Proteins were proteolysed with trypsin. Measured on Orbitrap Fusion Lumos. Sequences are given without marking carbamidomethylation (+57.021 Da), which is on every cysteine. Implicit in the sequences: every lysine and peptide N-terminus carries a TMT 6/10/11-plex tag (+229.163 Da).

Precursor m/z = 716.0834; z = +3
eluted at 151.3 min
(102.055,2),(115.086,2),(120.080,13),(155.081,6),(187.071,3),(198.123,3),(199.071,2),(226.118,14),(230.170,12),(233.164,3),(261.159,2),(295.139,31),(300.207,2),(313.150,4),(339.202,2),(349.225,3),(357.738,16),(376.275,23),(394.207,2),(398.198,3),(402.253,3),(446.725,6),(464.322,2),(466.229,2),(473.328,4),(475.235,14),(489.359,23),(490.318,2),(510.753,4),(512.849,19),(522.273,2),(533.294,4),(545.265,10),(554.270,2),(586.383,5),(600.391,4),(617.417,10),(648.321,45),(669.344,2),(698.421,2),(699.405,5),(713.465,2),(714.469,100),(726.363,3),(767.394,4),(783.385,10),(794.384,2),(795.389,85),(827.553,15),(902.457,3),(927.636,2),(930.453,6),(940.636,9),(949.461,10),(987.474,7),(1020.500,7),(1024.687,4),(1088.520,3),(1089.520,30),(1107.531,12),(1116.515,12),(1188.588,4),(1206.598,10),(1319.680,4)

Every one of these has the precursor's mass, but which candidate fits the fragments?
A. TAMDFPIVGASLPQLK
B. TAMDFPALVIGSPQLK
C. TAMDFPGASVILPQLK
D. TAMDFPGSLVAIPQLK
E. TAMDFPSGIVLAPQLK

The peptide is TAMDFPGASVILPQLK (C). Counting the matched b and y ions gives 11 for A, 9 for B, 16 for C, 12 for D and 9 for E.

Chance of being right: 0.99
What each peak is: 120.08 [immonium F], 155.08 [PG internal], 198.12 [PQ-CO internal], 226.12 [PQ internal], 230.17 [whole tag], 313.15 [PGAS internal], 339.20 [LPQ internal], 349.23 [y4-NH3^2], 357.74 [y4^2], 376.28 [y1], 402.25 [b2], 489.36 [y2], 533.29 [b3], 600.39 [y3-NH3], 617.42 [y3], 648.32 [b4], 714.47 [y4], 767.39 [a5], 795.39 [b5], 827.55 [y5], 940.64 [y6], 949.46 [b7], 1020.50 [b8], 1089.52 [b9-H2O], 1107.53 [b9], 1188.59 [b10-H2O], 1206.60 [b10], 1319.68 [b11]